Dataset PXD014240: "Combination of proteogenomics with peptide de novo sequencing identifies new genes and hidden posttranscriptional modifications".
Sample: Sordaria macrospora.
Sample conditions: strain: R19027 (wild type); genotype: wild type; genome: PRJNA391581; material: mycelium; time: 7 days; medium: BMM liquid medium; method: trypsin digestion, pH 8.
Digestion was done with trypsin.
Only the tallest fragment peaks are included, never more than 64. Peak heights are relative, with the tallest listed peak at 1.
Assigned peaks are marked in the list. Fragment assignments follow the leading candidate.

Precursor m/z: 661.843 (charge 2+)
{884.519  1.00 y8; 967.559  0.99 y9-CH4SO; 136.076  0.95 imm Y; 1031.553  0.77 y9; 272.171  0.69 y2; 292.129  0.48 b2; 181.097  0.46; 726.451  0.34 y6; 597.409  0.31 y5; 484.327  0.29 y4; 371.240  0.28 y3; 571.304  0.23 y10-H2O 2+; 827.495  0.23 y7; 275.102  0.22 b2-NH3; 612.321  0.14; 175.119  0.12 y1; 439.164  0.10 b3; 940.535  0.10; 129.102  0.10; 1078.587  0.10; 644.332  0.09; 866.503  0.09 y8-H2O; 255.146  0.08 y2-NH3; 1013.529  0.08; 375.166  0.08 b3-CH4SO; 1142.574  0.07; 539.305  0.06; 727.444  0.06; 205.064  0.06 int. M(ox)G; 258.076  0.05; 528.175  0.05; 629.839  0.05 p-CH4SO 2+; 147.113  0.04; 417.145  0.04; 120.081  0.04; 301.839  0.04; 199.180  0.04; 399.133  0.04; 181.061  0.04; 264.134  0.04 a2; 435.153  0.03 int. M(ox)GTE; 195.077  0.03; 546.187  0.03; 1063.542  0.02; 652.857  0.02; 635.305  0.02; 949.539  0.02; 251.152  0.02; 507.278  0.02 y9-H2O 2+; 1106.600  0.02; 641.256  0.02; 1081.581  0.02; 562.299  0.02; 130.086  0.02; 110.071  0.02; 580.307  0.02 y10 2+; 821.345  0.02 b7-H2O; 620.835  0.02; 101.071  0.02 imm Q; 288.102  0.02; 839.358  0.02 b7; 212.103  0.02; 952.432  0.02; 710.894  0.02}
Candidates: {"YQM(ox)GTEILVPR": "high"}
Calculated mass: 1321.6700 Da
Matched intensity: 79%
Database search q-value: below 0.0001
Protein: 3-phytase (SMACR_02975, A0A8S8ZYR7)
Location: 243-253